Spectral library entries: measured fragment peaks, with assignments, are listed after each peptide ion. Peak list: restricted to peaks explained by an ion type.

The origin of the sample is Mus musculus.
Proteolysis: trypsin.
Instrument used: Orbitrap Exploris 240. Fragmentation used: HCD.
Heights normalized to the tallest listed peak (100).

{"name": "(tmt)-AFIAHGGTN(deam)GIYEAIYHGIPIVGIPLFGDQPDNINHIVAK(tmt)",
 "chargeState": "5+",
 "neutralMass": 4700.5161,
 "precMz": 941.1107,
 "Mz": [110.071,120.081,136.075,183.149,195.087,211.144,230.170,268.165,301.129,308.171,310.212,327.129,358.150,358.212,367.233,376.275,385.231,413.742,442.252,447.312,448.182,448.275,471.235,480.317,483.771,492.776,530.260,541.284,546.380,550.289,561.359,569.350,578.800,632.396,635.342,658.318,659.464,669.699,675.390,682.680,691.314,701.687,716.874,730.907,739.378,769.455,781.395,796.523,796.931,807.908,809.425,816.913,825.442,861.457,873.456,890.464,898.977,910.566,954.987,995.535,1004.045,1023.516,1023.649,1052.026,1099.571,1108.568,1137.697,1243.700,1291.683,1348.225,1349.770,1460.812,1561.783,1632.821,1649.878,2007.084],
 "h": [100,6,18,50,14,35,9,5,6,7,8,5,11,5,27,20,16,13,13,33,4,9,5,9,8,9,12,4,55,38,17,5,13,50,23,10,29,4,25,10,4,55,14,22,26,13,31,19,4,7,5,68,16,7,32,5,26,23,16,12,55,7,5,24,17,27,9,7,11,4,26,5,4,6,5,6],
 "assignment": ["imm H","imm F","imm Y","int. IP-CO","int. HG","int. IP","intact tag","int. GIP","int. YH","int. HGI","int. PIV","int. PDN","int. YHG","int. PLF","int. PIVG","y1","b5++","b6++","b7++","y2","int. FGDQ","b2","int. IYHG","int. PIVGI","b8-H2O++","b8++","int. PLFGD","b9-H2O++","y3","b9++","b3","y8++","b10++","b4","b11++","int. PLFGDQ","y4","y16+++","y10++","b17+++","int. PDNINH","b18+++","b12++","y11-NH3++","b19+++","b5","b13++","y5","y12++","b14-H2O++","b21+++","b14++","y13++","b23+++","b15++","y14-NH3++","y14++","y6","b16++","y16-NH3++","y16++","b17++","y7","b18++","b9","b19++","y8","y21++","b23++","b24++","y10","y11-NH3","b13","b14","y13","y16"]}
Est. probability: 99%

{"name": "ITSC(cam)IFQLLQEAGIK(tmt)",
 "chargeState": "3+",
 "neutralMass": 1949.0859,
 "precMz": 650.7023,
 "Mz": [120.080,133.043,187.144,197.128,199.180,215.138,227.175,230.113,230.169,240.098,242.149,246.126,248.069,258.108,274.121,276.134,284.160,329.145,331.107,349.117,353.182,355.233,361.153,371.191,376.275,389.218,421.189,428.757,444.190,462.201,484.275,489.359,502.303,508.223,546.380,549.248,557.275,575.284,617.417,704.342,722.353,728.449,746.458,832.402,850.410,857.492,874.520,945.486,963.491,987.602,1100.681],
 "h": [23,6,12,7,4,10,3,6,21,7,14,4,8,16,6,9,4,4,3,4,3,4,7,11,93,13,3,7,3,10,5,20,6,4,100,3,4,12,47,3,6,9,32,5,16,11,16,5,12,5,3],
 "assignment": ["imm F","imm C(cam)","a2","b2-H2O","int. LL-CO","b2","int. LL","int. QE-CO","intact tag","int. QE-H2O","int. QL","int. C(cam)I-CO","int. SC(cam)","int. QE","int. C(cam)I","int. FQ","b3-H2O","int. QEA","int. TSC(cam)-H2O","int. TSC(cam)","int. LQE-H2O","int. QLL","int. SC(cam)I","int. LQE","y1","int. IFQ","int. C(cam)IF","y6-H2O++","b4-H2O","b4","int. LLQE","y2","int. IFQL","int. SC(cam)IF","y3","int. C(cam)IFQ","b5-H2O","b5","y4","b6-H2O","b6","y5-H2O","y5","b7-H2O","b7","y6-NH3","y6","b8-H2O","b8","y7","y8"]}
Est. probability: 99%

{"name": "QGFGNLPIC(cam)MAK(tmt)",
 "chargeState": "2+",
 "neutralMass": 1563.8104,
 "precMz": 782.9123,
 "Mz": [120.081,133.043,158.092,168.077,186.087,230.170,285.155,316.129,319.140,333.156,371.175,373.151,376.276,447.313,486.209,487.192,578.353,599.292,600.277,738.384,851.469,948.521,1061.605],
 "h": [42,5,5,6,9,78,3,14,12,7,10,8,50,24,10,8,21,6,13,45,14,100,7],
 "assignment": ["imm F","imm C(cam)","a2","b2-H2O","b2","intact tag","int. GNL","b3-NH3","int. FGN","b3","int. PIC(cam)","b4-NH3","y1","y2","b5-H2O","b5-NH3","y3","b6-H2O","b6-NH3","y4","y5","y6","y7"]}
Est. probability: 99%